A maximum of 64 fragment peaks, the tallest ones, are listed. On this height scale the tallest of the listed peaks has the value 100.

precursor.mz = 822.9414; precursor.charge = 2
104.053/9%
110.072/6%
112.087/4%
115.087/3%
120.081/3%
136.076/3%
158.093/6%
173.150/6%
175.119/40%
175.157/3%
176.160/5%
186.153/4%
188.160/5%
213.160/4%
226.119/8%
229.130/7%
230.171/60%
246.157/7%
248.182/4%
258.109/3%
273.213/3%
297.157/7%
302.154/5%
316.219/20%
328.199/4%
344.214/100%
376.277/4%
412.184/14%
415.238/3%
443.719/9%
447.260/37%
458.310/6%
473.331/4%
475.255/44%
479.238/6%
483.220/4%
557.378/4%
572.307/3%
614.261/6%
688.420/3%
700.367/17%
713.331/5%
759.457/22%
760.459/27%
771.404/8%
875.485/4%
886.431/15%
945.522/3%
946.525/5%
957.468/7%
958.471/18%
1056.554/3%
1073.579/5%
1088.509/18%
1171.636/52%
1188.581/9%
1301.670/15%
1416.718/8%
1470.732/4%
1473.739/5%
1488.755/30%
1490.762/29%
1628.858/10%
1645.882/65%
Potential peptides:
  [+229.1629]-NMPQADAMVLVAR, 99%
Modified residues: a TMT 6/10/11-plex tag on the N-terminus; Formula: C67[13C]4H122N19[15N]O20S2; Monoisotopic mass: 1643.8690 Da; Intensity explained: 61%; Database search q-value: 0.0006; Protein match: Nuclear receptor coactivator 5 (NCOA5, Q9HCD5); Species: Homo sapiens; Measured neutral mass: 1643.868 Da
Fragment annotation:
| m/z | ion |
|---|---|
| 104.053 | imm M |
| 112.087 | imm R-NH3 |
| 158.093 | y1-NH3 |
| 175.119 | y1 |
| 213.160 | int VL |
| 226.119 | int PQ |
| 229.130 | y2-NH3 |
| 230.171 | whole tag |
| 246.157 | y2 |
| 258.109 | int ADA |
| 297.157 | int PQA |
| 302.154 | int AMV |
| 316.219 | a1 |
| 328.199 | y3-NH3 |
| 344.214 | b1 |
| 412.184 | int PQAD |
| 415.238 | int AMVL |
| 447.260 | a2 |
| 458.310 | y4 |
| 475.255 | b2 |
| 483.220 | int PQADA |
| 557.378 | y5 |
| 572.307 | b3 |
| 614.261 | int PQADAM |
| 688.420 | y6 |
| 700.367 | b4 |
| 759.457 | y7 |
| 771.404 | b5 |
| 886.431 | b6 |
| 945.522 | y9 |
| 957.468 | b7 |
| 1056.554 | y10-NH3 |
| 1073.579 | y10 |
| 1088.509 | b8 |
| 1301.670 | y12 |

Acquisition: The sample was taken from Homo sapiens. Sample details: strain: iPSC line with NKX2-1 GFP and SFTPC tdTomato reporters; material: iPSC-derived alveolar epithelial type 2 cells; genotype: doxycycline-inducible KRAS G12D in AAVS1; extract: whole proteome; tmt mix: doxycycline vs vehicle. The digest was prepared with trypsin. The data come from Q Exactive HF-X. Fragment peaks have been charge-reduced to 1+ wherever their charge could be determined.